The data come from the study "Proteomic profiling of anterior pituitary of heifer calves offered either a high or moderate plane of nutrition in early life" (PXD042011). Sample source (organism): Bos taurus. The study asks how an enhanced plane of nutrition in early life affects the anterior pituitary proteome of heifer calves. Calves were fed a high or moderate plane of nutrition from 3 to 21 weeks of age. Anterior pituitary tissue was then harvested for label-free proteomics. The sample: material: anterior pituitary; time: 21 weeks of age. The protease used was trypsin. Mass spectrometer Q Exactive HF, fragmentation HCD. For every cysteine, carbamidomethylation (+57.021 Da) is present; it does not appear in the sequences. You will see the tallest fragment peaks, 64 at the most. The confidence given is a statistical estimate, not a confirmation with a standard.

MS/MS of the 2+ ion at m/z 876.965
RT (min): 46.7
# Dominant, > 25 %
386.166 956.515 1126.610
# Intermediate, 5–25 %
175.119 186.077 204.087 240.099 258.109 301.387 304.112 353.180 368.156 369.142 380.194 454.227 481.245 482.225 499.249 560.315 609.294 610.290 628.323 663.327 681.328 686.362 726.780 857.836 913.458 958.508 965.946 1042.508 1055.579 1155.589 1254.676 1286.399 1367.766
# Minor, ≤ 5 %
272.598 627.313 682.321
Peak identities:
175.119 → y1 +R
560.315 → y5
956.515 → y9
1055.579 → y10 +V
1126.610 → y11 +A
1254.676 → y12 +Q
1367.766 → y13 +I
258.109 → b2 +QE
386.166 → b3 +Q
499.249 → b4 +I
627.313 → b5 +Q
240.099 → b2-H2O
368.156 → b3-H2O
369.142 → b3-NH3
481.245 → b4-H2O
482.225 → b4-NH3
609.294 → b5-H2O
610.290 → b5-NH3
681.328 → b6-NH3
ID: QEQIQAVPLADSQAVR (prob. 99%)
Mods: none; Calculated mass: 1751.9166 Da; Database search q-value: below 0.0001; Source protein: Plectin (PLEC, A0A3Q1MRS3); Precursor neutral mass: 1751.915 Da